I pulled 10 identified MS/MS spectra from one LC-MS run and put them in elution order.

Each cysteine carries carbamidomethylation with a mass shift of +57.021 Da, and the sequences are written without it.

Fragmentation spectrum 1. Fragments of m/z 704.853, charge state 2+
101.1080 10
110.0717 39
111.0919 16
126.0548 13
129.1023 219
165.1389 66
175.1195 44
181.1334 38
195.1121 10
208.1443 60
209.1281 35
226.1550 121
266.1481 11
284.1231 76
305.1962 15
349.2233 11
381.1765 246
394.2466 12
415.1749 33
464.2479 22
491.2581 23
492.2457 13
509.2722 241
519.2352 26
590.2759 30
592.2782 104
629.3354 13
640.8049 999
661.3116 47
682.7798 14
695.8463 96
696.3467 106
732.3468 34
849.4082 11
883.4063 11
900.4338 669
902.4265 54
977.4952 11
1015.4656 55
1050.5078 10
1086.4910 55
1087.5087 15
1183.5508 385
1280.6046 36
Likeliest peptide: KPPADPAAAASPCR
Confidence in the match: 99%
Close rivals: -
Cleavages seen: 11 of 13
Protein: Egl nine homolog 1 (EGLN1, Q9GZT9)
Location: 115-128
Organism: Homo sapiens
Peak labels:
a1: 101.1080
y1: 175.1195
int PP: 195.1121
b2-H2O: 208.1443
b2-NH3: 209.1281
b2: 226.1550
int PPA: 266.1481
int PAD: 284.1231
b3-H2O: 305.1962
int PPAD: 381.1765
b4: 394.2466
y3-NH3: 415.1749
b5-H2O: 491.2581
b5-NH3: 492.2457
b5: 509.2722
y4: 519.2352
y5: 590.2759
y12++: 592.2782
y13++: 640.8049
y6: 661.3116
prec-H2O++: 695.8463
prec-NH3++: 696.3467
y7: 732.3468
y9-NH3: 883.4063
y9: 900.4338
b11: 977.4952
y10: 1015.4656
y11: 1086.4910
y12: 1183.5508
y13: 1280.6046

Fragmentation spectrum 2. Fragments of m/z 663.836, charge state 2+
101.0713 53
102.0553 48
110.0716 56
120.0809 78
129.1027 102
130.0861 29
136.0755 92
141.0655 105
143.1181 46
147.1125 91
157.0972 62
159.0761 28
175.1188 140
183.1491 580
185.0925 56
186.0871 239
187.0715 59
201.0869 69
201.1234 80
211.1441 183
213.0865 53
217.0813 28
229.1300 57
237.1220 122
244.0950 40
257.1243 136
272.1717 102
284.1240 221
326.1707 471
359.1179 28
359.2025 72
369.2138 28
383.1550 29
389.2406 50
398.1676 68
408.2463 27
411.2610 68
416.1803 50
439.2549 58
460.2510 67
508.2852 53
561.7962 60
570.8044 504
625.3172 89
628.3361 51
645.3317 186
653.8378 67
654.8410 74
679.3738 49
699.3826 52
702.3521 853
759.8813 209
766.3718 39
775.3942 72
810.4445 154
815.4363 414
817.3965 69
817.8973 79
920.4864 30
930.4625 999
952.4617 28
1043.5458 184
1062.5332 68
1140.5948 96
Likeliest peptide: ADPIDLGGQTSPR
Confidence in the match: 99%
Close rivals: -
Cleavages seen: 10 of 12
Protein: Vinexin (SORBS3, O60504)
Location: 553-565
Organism: Homo sapiens
Peak labels:
imm Q: 101.0713
int SP-CO: 157.0972
a2: 159.0761
y1: 175.1188
int PI-CO: 183.1491
int SP: 185.0925
int GQ: 186.0871
b2: 187.0715
int PI: 211.1441
int DP: 213.0865
y2: 272.1717
b3: 284.1240
int DPI: 326.1707
y3: 359.2025
int PIDL: 439.2549
y4: 460.2510
y11-H2O++: 561.7962
y11++: 570.8044
b6: 625.3172
y6: 645.3317
y7: 702.3521
y8: 815.4363
y9: 930.4625
y10: 1043.5458
y11: 1140.5948

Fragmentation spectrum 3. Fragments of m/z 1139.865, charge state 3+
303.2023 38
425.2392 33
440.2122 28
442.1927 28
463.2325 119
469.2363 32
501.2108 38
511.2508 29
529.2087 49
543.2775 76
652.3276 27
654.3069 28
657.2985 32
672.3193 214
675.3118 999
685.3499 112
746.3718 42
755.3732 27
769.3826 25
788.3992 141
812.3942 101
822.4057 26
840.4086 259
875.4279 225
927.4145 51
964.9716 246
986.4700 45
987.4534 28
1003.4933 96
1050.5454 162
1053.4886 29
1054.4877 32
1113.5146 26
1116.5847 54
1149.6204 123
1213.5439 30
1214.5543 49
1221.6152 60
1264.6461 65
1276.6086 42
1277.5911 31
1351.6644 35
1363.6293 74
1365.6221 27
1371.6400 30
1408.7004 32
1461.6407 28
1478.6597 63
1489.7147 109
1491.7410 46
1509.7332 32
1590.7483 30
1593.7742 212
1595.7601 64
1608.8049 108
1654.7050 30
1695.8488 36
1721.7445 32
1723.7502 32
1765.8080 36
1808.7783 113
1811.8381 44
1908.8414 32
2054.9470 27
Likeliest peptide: KGEEVEPAPIVDSGTVSDQDSCLQSLPDCGVK as its M+1 isotope
Confidence in the match: 90%
Close rivals: -
Cleavages seen: 23 of 31
Protein: A-kinase anchor protein 13 (AKAP13, Q12802)
Location: 379-410
Organism: Homo sapiens
Peak labels:
y3: 303.2023
int PIVD: 425.2392
y4: 463.2325
b9++: 469.2363
int PDCGV: 529.2087
b5: 543.2775
b6-H2O: 654.3069
y6-H2O: 657.2985
b6: 672.3193
y6: 675.3118
b15-H2O++: 746.3718
b15++: 755.3732
b7: 769.3826
y7: 788.3992
b8-H2O: 822.4057
b8: 840.4086
y8: 875.4279
y9-NH3: 986.4700
y9: 1003.4933
b10: 1050.5454
y10: 1116.5847
b11: 1149.6204
b12: 1264.6461
y11: 1276.6086
b13: 1351.6644
y12: 1363.6293
b26++: 1371.6400
b14: 1408.7004
y13-NH3: 1461.6407
y13: 1478.6597
b15-H2O: 1491.7410
b15: 1509.7332
b16: 1608.8049
b17: 1695.8488
y15: 1721.7445
y16: 1808.7783

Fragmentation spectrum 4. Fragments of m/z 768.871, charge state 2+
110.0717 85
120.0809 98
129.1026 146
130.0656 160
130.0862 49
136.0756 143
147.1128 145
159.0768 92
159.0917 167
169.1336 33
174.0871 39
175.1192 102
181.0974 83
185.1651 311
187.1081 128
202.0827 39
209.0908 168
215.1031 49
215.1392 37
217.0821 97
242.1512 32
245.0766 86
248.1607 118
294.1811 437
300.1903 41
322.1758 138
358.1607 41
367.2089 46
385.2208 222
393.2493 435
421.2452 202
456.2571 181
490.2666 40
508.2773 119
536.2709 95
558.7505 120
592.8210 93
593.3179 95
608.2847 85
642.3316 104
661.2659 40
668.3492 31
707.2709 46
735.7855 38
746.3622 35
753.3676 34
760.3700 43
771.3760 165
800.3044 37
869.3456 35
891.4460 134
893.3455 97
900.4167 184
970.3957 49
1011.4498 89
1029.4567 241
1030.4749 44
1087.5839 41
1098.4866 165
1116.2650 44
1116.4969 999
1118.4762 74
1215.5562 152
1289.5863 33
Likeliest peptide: [Gln->pyro-Glu]-QPIVSEEEWAHTK
Confidence in the match: 99%
Close rivals: -
Cleavages seen: 11 of 12
Protein: Carnitine O-acetyltransferase (CRAT, P43155)
Location: 55-67
Organism: Homo sapiens
Peak labels:
imm H: 110.0717
y1-H2O: 129.1026
y1-NH3: 130.0862
y1: 147.1128
imm W: 159.0917
a2: 181.0974
int VS: 187.1081
b2: 209.0908
int SE: 217.0821
y2: 248.1607
a3: 294.1811
int IVS: 300.1903
b3: 322.1758
y3-H2O: 367.2089
y3: 385.2208
a4: 393.2493
b4: 421.2452
y4: 456.2571
b5-H2O: 490.2666
b5: 508.2773
y9++: 558.7505
y10++: 608.2847
y5: 642.3316
y6-H2O: 753.3676
y6: 771.3760
y7: 900.4167
y8-H2O: 1011.4498
y8: 1029.4567
y9-H2O: 1098.4866
y9: 1116.4969
y10: 1215.5562
b11: 1289.5863

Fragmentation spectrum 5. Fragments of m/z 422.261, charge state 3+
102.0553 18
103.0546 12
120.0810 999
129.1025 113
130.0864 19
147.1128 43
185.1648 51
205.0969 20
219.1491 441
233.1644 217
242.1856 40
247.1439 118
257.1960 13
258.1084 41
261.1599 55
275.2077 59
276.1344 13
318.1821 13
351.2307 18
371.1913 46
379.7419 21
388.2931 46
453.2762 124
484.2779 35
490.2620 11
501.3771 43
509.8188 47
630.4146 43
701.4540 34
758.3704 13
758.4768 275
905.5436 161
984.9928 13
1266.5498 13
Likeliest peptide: FVLFGAEILKK
Confidence in the match: 99%
Close rivals: -
Cleavages seen: 9 of 10
Protein: Transaldolase (TALDO1, P37837)
Location: 88-98
Organism: Homo sapiens
Peak labels:
imm E: 102.0553
imm F: 120.0810
y1-H2O: 129.1025
y1-NH3: 130.0864
y1: 147.1128
int FG: 205.0969
a2: 219.1491
int LF-CO: 233.1644
int LK: 242.1856
b2: 247.1439
y2-H2O: 257.1960
int GAE: 258.1084
int LF: 261.1599
y2: 275.2077
int FGA: 276.1344
int LFG: 318.1821
y6++: 351.2307
int GAEI: 371.1913
y7++: 379.7419
y3: 388.2931
y8++: 453.2762
y4: 501.3771
y9++: 509.8188
y5: 630.4146
y6: 701.4540
y7: 758.4768
y8: 905.5436

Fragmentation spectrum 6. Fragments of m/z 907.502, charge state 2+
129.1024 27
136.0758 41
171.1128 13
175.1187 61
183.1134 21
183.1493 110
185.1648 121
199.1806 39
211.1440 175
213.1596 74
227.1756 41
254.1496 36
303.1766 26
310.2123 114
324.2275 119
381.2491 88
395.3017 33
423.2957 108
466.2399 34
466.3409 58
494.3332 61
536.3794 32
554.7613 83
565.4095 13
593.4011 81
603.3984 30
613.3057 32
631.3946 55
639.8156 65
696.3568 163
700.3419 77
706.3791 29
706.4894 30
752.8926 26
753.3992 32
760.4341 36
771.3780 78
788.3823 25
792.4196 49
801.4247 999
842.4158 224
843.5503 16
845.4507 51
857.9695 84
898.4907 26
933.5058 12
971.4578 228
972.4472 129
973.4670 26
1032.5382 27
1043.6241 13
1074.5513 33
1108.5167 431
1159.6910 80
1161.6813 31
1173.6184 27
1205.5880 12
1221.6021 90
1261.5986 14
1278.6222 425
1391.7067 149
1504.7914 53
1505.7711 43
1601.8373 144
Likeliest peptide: VLPLLGLHEAASFYQR
Confidence in the match: 99%
Close rivals: -
Cleavages seen: 15 of 15
Protein: Transmembrane protein 33 (TMEM33, P57088)
Location: 42-57
Organism: Homo sapiens
Peak labels:
imm Y: 136.0758
int LG: 171.1128
y1: 175.1187
int LP-CO: 183.1493
a2: 185.1648
int LL-CO: 199.1806
int LP: 211.1440
b2: 213.1596
int LL: 227.1756
y2: 303.1766
b3: 310.2123
int LPL: 324.2275
int PLLG: 381.2491
a4: 395.3017
b4: 423.2957
y3: 466.2399
int PLLGL: 494.3332
b5: 536.3794
y9++: 554.7613
a6: 565.4095
b6: 593.4011
y4: 613.3057
int PLLGLH: 631.3946
y11++: 639.8156
y12++: 696.3568
y5: 700.3419
b7: 706.4894
y13++: 752.8926
y13++ isotope: 753.3992
y6: 771.3780
y14-H2O++: 792.4196
y14++: 801.4247
y7: 842.4158
b8: 843.5503
y15++: 857.9695
prec-H2O++: 898.4907
y8: 971.4578
b10: 1043.6241
y9: 1108.5167
y10: 1221.6021
y11-NH3: 1261.5986
y11: 1278.6222
y12: 1391.7067
y13: 1504.7914
y14: 1601.8373

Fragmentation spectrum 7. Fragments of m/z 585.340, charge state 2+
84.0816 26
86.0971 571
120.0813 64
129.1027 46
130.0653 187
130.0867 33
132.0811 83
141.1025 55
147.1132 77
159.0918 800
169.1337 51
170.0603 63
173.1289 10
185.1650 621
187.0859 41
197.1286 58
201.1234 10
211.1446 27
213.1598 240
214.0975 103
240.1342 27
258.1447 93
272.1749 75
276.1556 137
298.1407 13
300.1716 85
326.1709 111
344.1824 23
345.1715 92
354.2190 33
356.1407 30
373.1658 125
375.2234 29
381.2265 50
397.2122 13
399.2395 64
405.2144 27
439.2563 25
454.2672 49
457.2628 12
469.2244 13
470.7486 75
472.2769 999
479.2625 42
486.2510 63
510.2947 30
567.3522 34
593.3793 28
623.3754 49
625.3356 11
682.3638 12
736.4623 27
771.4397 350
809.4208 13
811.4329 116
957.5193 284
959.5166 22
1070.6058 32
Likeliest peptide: VLWWLPVEK
Confidence in the match: 99%
Close rivals: -
Cleavages seen: 7 of 8
Protein: Inactive C-alpha-formylglycine-generating enzyme 2 (SUMF2, Q8NBJ7)
Location: 115-123
Organism: Homo sapiens
Peak labels:
imm K-NH3: 84.0816
imm L/I: 86.0971
y1-H2O: 129.1027
y1-NH3: 130.0867
y1: 147.1132
imm W: 159.0918
int PV-CO: 169.1337
a2: 185.1650
int PV: 197.1286
int LP: 211.1446
b2: 213.1598
y2-H2O: 258.1447
int LW-CO: 272.1749
y2: 276.1556
int LW: 300.1716
int PVE: 326.1709
int WW-CO: 345.1715
int WW: 373.1658
y3: 375.2234
b3-H2O: 381.2265
b3: 399.2395
int LPVE: 439.2563
y4-H2O: 454.2672
y7-NH3++: 470.7486
y4: 472.2769
y7++: 479.2625
int LWW: 486.2510
y5-H2O: 567.3522
y6: 771.4397
y7: 957.5193
y8: 1070.6058

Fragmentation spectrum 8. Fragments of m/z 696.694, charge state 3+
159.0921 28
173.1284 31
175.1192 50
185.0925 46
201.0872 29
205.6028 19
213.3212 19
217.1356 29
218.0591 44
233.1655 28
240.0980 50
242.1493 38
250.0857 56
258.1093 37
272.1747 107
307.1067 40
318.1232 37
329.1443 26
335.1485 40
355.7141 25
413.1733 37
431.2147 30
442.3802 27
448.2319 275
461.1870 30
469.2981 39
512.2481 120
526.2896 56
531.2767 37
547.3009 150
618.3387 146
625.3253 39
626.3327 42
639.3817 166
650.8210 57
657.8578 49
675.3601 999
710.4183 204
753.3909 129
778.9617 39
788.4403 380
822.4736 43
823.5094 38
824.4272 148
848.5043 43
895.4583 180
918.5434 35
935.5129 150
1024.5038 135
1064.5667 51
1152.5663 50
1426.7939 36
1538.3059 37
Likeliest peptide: SSTHVLGAAAEQFLGAVLCR as its M+1 isotope
Confidence in the match: 90%
Close rivals: -
Cleavages seen: 15 of 19
Protein: Threonine--tRNA ligase, mitochondrial (TARS2, Q9BW92)
Location: 134-153
Organism: Homo sapiens
Peak labels:
y1: 175.1192
int AE: 201.0872
int LGA: 242.1493
b3-H2O: 258.1093
y2-NH3: 318.1232
int AEQ: 329.1443
y2: 335.1485
b4: 413.1733
y3-NH3: 431.2147
y3: 448.2319
b5: 512.2481
y4: 547.3009
y5: 618.3387
b6: 625.3253
b6 isotope: 626.3327
y6: 675.3601
b8: 753.3909
y7: 788.4403
b9: 824.4272
b10: 895.4583
y8: 935.5129
b11: 1024.5038
b12: 1152.5663

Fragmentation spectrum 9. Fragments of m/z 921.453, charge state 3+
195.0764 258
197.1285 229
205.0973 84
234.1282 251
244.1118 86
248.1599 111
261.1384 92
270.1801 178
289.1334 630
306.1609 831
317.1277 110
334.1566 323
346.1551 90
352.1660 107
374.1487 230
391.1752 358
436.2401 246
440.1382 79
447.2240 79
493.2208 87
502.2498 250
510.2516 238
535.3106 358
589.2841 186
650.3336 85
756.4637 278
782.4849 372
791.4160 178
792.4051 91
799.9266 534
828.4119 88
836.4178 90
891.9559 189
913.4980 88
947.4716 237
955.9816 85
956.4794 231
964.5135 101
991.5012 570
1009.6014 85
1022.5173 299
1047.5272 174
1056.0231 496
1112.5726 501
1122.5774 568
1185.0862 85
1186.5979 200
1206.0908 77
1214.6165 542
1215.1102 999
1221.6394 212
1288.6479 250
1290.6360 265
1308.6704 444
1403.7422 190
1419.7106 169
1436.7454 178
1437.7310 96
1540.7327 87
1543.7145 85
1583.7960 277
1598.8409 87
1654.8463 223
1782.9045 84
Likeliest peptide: WFGFLEAQQAFQSVGTKWDVSTTK as its M+1 isotope
Confidence in the match: 85%
Close rivals: -
Cleavages seen: 19 of 23
Protein: Bifunctional glutamate/proline--tRNA ligase (EPRS1, P07814)
Location: 150-173
Organism: Homo sapiens
Peak labels:
int FG: 205.0973
y2: 248.1599
a2: 306.1609
b2: 334.1566
int FGF: 352.1660
b3: 391.1752
y4: 436.2401
int GFLE: 447.2240
y5: 535.3106
y6: 650.3336
y14++: 792.4051
y7: 836.4178
y16++: 891.9559
y8-NH3: 947.4716
y17++: 955.9816
y17++ isotope: 956.4794
y8: 964.5135
y18++: 991.5012
y9-H2O: 1047.5272
y19++: 1056.0231
y20++: 1112.5726
y10: 1122.5774
y22-NH3++: 1206.0908
y22++: 1214.6165
y22++ isotope: 1215.1102
y11: 1221.6394
y12: 1308.6704
y13-NH3: 1419.7106
y13: 1436.7454
b13: 1540.7327
y14: 1583.7960
y15: 1654.8463
y16: 1782.9045

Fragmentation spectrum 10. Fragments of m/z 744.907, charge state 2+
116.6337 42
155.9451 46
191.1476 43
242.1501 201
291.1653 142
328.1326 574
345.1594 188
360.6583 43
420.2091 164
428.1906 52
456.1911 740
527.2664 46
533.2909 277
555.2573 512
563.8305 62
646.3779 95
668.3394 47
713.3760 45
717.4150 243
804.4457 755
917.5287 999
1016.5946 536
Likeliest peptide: CALQVLSAILEGSK
Confidence in the match: 99%
Close rivals: -
Cleavages seen: 9 of 13
Protein: HEAT repeat-containing protein 6 (HEATR6, Q6AI08)
Location: 476-489
Organism: Homo sapiens
Peak labels:
int LQ: 242.1501
y3: 291.1653
b3: 345.1594
y4: 420.2091
b4-NH3: 456.1911
y5: 533.2909
b5-NH3: 555.2573
y11-H2O++: 563.8305
y6: 646.3779
b6-NH3: 668.3394
y7: 717.4150
y8: 804.4457
y9: 917.5287
y10: 1016.5946

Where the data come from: This sample is of Homo sapiens origin. Sample details: run type: fraction series; strain: Hep3B; material: cells; health: hepatocellular carcinoma; method: Q Exactive, data-dependent LC-MS/MS; fraction: fraction 21. Peptides were fragmented with HCD.